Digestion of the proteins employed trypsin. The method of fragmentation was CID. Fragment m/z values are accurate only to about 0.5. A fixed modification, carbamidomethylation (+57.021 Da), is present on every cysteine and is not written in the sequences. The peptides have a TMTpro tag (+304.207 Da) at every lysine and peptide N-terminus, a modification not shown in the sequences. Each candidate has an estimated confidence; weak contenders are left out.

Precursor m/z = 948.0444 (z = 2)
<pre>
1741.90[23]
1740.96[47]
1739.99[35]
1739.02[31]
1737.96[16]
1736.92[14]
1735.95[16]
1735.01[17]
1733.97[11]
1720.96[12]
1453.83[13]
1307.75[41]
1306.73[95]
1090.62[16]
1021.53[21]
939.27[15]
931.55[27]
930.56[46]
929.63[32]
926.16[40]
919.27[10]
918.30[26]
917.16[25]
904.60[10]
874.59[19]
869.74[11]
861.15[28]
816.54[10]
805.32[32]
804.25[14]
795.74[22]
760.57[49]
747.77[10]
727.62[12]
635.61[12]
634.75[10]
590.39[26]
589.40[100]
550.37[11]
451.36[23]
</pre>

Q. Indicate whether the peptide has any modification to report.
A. No, none.

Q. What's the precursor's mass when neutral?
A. Using (m/z − 1.00728) × 2, the mass is 1894.074 Da.

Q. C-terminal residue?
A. The residue is arginine (R).

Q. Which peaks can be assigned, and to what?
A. 589.40 [y5], 805.32 [y7], 1021.53 [y9], 1453.83 [y10], 727.62 [y10++], 874.59 [b2], 1090.62 [b4], 1306.73 [b6], 1720.96 [b10], 861.15 [b10++], 939.27 [prec-H2O++], 590.39 [y5 13C], 1307.75 [b6 13C]

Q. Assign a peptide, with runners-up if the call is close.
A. HKSETDTSLIR
Certainty: 0.99
Runners-up: none in contention

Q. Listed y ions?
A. y5, y7, y9 and y10.

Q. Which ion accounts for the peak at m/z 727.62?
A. Ion: y10++. m/z: 727.62. Corresponds to the last 10 residues (KSETDTSLIR), charge 2+.